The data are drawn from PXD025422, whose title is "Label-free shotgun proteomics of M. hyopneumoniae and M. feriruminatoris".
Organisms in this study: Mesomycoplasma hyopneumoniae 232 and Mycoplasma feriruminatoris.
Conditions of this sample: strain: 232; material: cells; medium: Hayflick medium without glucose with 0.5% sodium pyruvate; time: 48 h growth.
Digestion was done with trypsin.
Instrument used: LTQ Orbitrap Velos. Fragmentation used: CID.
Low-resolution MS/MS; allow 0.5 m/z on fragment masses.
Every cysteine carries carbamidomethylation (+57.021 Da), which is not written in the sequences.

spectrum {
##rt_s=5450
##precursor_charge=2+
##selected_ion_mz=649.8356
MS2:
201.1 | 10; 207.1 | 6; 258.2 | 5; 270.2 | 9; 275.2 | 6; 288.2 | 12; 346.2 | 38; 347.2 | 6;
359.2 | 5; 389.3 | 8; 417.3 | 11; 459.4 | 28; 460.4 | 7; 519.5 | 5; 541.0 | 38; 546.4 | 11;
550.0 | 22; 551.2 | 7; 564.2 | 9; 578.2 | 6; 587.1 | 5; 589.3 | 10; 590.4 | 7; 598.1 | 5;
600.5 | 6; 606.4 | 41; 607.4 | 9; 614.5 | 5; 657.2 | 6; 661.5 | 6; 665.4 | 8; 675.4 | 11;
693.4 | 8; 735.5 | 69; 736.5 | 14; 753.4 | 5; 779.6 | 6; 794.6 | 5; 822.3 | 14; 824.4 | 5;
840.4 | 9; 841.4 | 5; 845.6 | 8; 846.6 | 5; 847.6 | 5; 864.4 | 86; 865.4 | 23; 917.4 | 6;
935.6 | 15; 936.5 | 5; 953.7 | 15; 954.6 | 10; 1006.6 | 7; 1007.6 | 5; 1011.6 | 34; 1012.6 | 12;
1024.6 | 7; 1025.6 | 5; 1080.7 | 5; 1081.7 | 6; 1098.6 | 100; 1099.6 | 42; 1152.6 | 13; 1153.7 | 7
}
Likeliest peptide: SLSFEEFLAQK, 99%
PTMs: none
Precursor error: +0.9 ppm
Intensity explained: 79%
Bond coverage: 9 of 10
Peak labels: 1098.6 -> y9+, 864.4 -> y7+, 735.5 -> y6+, 1099.6 -> y9+ iso1, 606.4 -> y5+, 541.0 -> y9-H2O++, 346.2 -> y3+, 1011.6 -> y8+, 459.4 -> y4+, 865.4 -> y7+ iso1, 550.0 -> y9++, 935.6 -> b8-H2O+, 736.5 -> y6+ iso1, 1152.6 -> b10+, 1012.6 -> y8+ iso1, 288.2 -> b3+, 417.3 -> b4-H2O+, 675.4 -> b6-H2O+, 201.1 -> b2+, 589.3 -> y5-NH3+, 564.2 -> b5+, 607.4 -> y5+ iso1, 840.4 -> b7+, 270.2 -> b3-H2O+, 693.4 -> b6+, 1024.6 -> b9+, 1006.6 -> b9-H2O+, 1153.7 -> b10+ iso1, 460.4 -> y4+ iso1, 275.2 -> y2+, 841.4 -> b7+ iso1, 258.2 -> y2-NH3+, 1080.7 -> y9-H2O+, 1007.6 -> b9-H2O+ iso1, 1025.6 -> b9+ iso1